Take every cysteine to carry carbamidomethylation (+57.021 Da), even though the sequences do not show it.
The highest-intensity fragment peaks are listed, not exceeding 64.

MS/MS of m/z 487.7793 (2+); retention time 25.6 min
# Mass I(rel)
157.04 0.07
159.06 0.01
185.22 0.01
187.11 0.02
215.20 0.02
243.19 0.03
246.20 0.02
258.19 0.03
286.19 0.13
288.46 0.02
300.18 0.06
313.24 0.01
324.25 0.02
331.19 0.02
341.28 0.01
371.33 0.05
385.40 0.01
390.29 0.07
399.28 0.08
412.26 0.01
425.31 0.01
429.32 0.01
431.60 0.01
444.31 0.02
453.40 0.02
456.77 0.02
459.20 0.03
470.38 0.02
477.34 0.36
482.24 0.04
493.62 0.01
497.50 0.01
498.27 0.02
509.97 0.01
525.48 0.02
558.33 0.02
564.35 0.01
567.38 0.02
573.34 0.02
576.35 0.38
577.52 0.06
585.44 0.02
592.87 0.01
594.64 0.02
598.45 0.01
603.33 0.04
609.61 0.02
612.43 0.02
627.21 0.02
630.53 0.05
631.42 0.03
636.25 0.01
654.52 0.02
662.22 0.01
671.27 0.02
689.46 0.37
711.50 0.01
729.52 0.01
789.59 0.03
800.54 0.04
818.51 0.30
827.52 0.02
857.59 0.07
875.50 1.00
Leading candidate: VGELVSGSVK, probability 0.99
Monoisotopic mass: 973.5444 Da | Precursor error: -0.4 ppm | Explained intensity: 76% | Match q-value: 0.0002 | Order not shown by the fragments: G7-S8, V9-K10
Matched peaks:
157.04	b2
246.20	y2
258.19	a3
286.19	b3
371.33	a4
390.29	y4
399.28	b4
477.34	y5
498.27	b5
558.33	y6-H2O
576.35	y6
577.52	y6 13C
585.44	b6
689.46	y7
818.51	y8
857.59	y9-H2O
875.50	y9

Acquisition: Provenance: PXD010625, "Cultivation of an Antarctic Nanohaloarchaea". The sample: run type: fraction series; organism: Candidatus Nanohaloarchaeum antarcticus with Halorubrum lacusprofundi (enrichment co-culture); material: cells (whole cell protein extract); extract: SDS-PAGE gel slice, in-gel trypsin digest; fraction: gel slice 52-95 kDa. Proteins were digested with trypsin. Instrument of acquisition: Orbitrap Fusion Lumos. Fragment m/z values are accurate only to about 0.5.